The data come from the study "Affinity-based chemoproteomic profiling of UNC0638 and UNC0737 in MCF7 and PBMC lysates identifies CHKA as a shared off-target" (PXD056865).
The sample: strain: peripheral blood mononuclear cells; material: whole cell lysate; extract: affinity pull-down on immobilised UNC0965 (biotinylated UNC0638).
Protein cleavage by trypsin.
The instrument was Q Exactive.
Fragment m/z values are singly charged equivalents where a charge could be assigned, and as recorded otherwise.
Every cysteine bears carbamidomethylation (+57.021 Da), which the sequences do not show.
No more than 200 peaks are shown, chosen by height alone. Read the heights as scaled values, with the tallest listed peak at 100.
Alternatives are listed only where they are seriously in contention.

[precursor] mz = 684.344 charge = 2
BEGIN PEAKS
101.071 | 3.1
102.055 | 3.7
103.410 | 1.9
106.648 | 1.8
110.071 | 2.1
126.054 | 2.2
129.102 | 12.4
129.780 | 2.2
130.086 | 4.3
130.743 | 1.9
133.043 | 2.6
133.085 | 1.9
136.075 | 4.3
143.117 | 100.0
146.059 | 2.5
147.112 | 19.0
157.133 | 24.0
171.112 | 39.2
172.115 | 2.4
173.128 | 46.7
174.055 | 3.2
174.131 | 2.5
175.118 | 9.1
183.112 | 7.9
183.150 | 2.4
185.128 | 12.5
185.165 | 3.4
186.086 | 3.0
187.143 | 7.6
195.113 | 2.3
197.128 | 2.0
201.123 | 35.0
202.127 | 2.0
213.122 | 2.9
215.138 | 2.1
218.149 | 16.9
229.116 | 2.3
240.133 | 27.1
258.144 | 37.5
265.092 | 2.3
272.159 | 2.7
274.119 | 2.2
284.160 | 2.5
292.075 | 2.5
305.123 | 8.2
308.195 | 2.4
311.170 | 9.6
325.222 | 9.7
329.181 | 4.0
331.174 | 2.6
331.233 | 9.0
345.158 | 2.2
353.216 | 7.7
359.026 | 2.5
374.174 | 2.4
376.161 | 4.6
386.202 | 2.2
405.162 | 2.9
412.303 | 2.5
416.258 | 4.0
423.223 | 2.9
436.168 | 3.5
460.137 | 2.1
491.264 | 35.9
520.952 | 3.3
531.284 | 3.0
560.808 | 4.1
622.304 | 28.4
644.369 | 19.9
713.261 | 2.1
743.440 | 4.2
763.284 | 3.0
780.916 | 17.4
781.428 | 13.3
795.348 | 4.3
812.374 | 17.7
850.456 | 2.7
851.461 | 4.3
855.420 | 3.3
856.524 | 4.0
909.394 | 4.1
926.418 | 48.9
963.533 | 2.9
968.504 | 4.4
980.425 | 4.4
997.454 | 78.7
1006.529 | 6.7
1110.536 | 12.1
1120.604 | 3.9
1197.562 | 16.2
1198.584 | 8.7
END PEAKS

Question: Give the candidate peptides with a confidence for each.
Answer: GISLANW(+3.99)MCLAK (prob. 90%)

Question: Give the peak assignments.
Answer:
147.112 y1
218.149 y2
331.233 y3
491.264 y4
622.304 y5
812.374 y6
926.418 y7
997.454 y8
1110.536 y9
1197.562 y10
171.112 b2
258.144 b3
129.102 y1-18
130.086 y1-17
201.123 y2-17
795.348 y6-17
909.394 y7-17
980.425 y8-17
240.133 b3-18
353.216 b4-18
143.117 a2
157.133 internal-LA-28
185.128 internal-LA
186.086 internal-AN
272.159 internal-SLA
274.119 internal-CL
292.075 internal-MC
305.123 internal-NW(+3.99)
345.158 internal-CLA
376.161 internal-ANW(+3.99)
386.202 internal-SLAN
405.162 internal-MCL
133.043 imm(C(cam))
172.115 b2 iso1
202.127 y2-17 iso1